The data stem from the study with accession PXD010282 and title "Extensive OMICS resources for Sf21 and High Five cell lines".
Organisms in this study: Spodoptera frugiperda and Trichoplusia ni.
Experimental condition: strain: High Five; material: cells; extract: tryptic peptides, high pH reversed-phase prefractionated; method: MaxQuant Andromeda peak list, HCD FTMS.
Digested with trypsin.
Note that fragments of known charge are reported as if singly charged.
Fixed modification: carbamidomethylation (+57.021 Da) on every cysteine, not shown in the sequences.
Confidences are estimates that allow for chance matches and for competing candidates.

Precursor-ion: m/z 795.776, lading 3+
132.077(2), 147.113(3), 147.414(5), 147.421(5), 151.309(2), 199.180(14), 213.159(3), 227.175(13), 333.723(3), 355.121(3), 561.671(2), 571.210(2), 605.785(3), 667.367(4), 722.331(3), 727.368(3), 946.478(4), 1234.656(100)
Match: LLEENQVLIVPAQQHDGLVAAK (possible, 60%)
Ion assignments: [(147.11, "y1"), (1234.66, "y12"), (667.37, "y13++"), (227.18, "b2"), (727.37, "b6"), (199.18, "a2"), (213.16, "int. VL")]